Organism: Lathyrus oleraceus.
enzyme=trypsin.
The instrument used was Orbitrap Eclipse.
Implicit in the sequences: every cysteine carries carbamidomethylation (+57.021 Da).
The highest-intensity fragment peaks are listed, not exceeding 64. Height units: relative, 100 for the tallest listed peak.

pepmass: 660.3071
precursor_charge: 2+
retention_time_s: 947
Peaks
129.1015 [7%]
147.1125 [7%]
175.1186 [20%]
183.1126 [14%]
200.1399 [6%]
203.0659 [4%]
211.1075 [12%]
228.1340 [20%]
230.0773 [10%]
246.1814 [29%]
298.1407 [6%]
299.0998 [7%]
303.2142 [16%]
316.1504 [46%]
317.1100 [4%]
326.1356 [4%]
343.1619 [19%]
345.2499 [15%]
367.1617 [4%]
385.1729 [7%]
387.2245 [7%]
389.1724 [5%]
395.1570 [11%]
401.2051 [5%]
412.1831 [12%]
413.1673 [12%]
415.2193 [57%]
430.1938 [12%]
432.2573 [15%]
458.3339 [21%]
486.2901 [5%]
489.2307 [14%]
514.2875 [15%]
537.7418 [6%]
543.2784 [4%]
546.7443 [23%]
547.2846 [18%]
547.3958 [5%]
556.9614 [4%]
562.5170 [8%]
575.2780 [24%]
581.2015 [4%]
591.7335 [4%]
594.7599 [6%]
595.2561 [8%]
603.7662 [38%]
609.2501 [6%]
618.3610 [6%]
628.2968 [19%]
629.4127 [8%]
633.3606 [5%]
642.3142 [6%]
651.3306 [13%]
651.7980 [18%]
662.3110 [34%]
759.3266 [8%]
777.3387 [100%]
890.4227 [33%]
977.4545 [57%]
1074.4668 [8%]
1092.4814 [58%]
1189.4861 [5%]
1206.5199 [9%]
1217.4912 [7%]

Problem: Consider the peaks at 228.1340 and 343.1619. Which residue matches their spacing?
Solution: The spacing comes out at 115.0279. That corresponds to aspartate (D), residue mass 115.0269.

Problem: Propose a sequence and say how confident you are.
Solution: LNDSIDDDEKR
Certainty: near certain
Alternatives: none

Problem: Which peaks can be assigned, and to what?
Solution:
175.1186 → y1+
200.1399 → a2+
203.0659 → internal DS
211.1075 → b2-NH3+
228.1340 → b2+
230.0773 → internal ND
298.1407 → internal DSI-H2O
299.0998 → internal NDS-H2O
303.2142 → y2+
316.1504 → internal DSI
317.1100 → internal NDS
326.1356 → b3-NH3+
343.1619 → b3+
389.1724 → y6++
412.1831 → b4-H2O+
413.1673 → b4-NH3+
430.1938 → b4+
432.2573 → y3+
489.2307 → y8++
537.7418 → y9-H2O++
543.2784 → b5+
546.7443 → y9++
547.2846 → y4+
594.7599 → y10-H2O++
595.2561 → y10-NH3++
603.7662 → y10++
651.7980 → p-NH3++
662.3110 → y5+
759.3266 → y6-H2O+
777.3387 → y6+
890.4227 → y7+
977.4545 → y8+
1074.4668 → y9-H2O+
1092.4814 → y9+
1206.5199 → y10+

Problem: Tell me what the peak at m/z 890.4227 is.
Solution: That's y7+ at m/z 890.4227, in other words the last 7 residues (IDDDEKR), charge 1+.

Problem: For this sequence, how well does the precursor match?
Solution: Calculated m/z 660.3073 implies an error of -0.3 ppm.

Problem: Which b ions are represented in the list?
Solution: b2, b3, b4 and b5.

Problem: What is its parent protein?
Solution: Uncharacterized protein (KIW84_025487, A0A9D5BD83, Pisum sativum), residues 290 to 300.